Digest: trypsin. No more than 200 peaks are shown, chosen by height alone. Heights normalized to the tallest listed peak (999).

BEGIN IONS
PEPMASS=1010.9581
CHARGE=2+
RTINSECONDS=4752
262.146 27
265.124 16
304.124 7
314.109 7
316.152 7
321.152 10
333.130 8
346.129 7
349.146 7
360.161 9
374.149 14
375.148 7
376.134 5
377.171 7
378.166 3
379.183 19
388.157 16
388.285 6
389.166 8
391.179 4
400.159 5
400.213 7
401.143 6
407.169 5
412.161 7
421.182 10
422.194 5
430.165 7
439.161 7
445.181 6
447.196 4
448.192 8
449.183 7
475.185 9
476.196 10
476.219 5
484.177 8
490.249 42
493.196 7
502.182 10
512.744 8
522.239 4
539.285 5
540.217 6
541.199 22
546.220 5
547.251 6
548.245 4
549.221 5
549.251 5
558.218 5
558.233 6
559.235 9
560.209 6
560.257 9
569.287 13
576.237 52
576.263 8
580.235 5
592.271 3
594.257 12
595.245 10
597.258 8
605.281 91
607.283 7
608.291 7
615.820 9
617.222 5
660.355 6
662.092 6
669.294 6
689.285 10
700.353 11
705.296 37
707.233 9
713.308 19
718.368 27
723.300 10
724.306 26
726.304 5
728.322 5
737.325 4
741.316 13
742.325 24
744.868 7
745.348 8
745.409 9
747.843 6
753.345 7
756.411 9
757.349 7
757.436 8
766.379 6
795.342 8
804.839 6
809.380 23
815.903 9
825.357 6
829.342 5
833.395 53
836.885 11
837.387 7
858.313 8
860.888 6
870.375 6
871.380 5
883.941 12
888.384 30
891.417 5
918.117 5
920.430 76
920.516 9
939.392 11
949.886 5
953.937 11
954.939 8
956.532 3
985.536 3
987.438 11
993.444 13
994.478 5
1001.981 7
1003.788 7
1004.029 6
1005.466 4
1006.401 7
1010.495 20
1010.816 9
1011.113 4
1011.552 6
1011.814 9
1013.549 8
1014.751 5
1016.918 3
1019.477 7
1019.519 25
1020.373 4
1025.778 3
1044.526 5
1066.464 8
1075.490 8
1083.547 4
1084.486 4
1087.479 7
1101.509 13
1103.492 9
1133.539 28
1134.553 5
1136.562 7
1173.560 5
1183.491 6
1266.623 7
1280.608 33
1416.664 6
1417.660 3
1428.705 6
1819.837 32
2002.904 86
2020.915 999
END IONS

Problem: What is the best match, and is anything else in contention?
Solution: GGSFGSTFFNVSDLDLDSR
Estimated probability: 0.99
Close rivals: none close

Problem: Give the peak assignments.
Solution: 262.146 = y2 | 321.152 = a4 | 349.146 = b4 | 377.171 = y3 | 388.157 = b5-H2O | 475.185 = b6-H2O | 493.196 = b6 | 576.237 = b7-H2O | 594.257 = b7 | 605.281 = y5 | 700.353 = y6-H2O | 718.368 = y6 | 723.300 = b8-H2O | 741.316 = b8 | 833.395 = y7 | 836.885 = y15++ | 837.387 = y15++ 13C | 870.375 = b9-H2O | 871.380 = b9-H2O 13C | 888.384 = b9 | 920.430 = y8 | 953.937 = y17++ | 1019.477 = y9 | 1084.486 = b11-NH3 | 1101.509 = b11 | 1133.539 = y10 | 1280.608 = y11 | 1819.837 = y16 | 2020.915 = p